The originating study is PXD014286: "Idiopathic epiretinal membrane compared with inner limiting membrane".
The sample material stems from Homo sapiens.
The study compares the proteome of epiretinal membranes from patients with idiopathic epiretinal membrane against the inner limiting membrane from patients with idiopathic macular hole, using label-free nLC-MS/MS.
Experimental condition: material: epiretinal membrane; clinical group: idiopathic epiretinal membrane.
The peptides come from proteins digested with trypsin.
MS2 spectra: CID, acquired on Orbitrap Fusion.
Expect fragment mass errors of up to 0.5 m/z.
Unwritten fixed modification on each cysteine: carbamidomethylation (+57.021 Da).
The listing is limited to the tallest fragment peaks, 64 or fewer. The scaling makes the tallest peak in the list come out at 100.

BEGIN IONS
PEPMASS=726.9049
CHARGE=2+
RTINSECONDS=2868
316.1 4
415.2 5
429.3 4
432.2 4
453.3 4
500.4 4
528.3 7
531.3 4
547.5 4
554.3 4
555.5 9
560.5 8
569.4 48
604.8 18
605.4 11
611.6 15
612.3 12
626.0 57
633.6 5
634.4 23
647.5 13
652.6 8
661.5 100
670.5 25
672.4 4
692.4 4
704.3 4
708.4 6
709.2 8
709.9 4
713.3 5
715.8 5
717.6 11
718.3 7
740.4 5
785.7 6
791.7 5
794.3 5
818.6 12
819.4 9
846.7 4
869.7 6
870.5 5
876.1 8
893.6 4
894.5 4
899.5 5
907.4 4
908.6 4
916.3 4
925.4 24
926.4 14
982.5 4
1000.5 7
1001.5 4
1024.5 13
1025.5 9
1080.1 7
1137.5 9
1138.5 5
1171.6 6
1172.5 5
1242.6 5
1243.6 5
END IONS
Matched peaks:
316.1  y3
453.3  y4
554.3  y5
740.4  y6
925.4  y8
1024.5  y9
1171.6  y10
1242.6  y11
670.5  y12++
429.3  b4
528.3  b5
713.3  b7
899.5  b8
1000.5  b9
1137.5  b10
569.4  b10++
626.0  b11++
907.4  y8-H2O
982.5  b9-H2O
500.4  a5
661.5  b12++ or y12-H2O++
717.6  prec-H2O++
926.4  y8 isotope
1001.5  b9 isotope
1025.5  y9 isotope
1138.5  b10 isotope
1172.5  y10 isotope
1243.6  y11 isotope
Likeliest peptide: LPAFVGQWTHLAL
Confidence: confident
Mods: none | Explained intensity: 60% | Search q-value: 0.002 | Source protein: Collagen alpha-1(XVIII) chain (COL18A1, P39060) | Taxon: Homo sapiens | Measured neutral mass: 1451.795 Da | Residues the ladder does not order: G6-Q7, A12-L13